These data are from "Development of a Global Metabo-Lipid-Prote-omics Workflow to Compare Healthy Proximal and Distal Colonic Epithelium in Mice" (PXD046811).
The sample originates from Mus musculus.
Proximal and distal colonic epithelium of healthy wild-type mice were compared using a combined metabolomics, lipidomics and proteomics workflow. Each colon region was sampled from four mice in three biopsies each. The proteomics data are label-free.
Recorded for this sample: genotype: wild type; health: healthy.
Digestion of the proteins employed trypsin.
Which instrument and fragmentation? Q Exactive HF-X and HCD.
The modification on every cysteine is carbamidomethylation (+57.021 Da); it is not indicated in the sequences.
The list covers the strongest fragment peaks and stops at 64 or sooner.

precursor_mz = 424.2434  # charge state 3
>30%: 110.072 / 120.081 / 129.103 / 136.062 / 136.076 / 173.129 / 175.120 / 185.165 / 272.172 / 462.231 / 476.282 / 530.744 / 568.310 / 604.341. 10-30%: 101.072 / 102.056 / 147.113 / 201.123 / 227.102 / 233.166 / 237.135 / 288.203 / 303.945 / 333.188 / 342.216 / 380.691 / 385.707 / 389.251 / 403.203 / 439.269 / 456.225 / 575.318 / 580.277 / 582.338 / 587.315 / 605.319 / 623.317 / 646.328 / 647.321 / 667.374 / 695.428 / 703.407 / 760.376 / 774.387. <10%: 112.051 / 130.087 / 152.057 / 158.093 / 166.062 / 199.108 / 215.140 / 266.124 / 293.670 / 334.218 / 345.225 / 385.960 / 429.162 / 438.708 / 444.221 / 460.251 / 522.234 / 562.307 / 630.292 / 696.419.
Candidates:
- KVNPEVQSTLR (secure)
Precursor mass error: +3.4 ppm | Cleavages seen: 8 of 10 | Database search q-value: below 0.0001 | Protein match: Caspase-14 (Casp14, O89094) | Residues: 241-251 | Protein's organism: Mus musculus | Measured neutral mass: 1269.708 Da | Stretches of unproven order: K1-N3
Explained peaks: y4 at 476.282, b5 at 568.310, y1 at 175.120, y5 at 604.341, immonium E at 102.056, y5-NH3 at 587.315, immonium Q at 101.072, b3 at 342.216, y2 at 288.203, b6 at 667.374, b4 at 439.269, y6 at 703.407, y3 at 389.251, y5-H2O²⁺ at 293.670, y1-NH3 at 158.093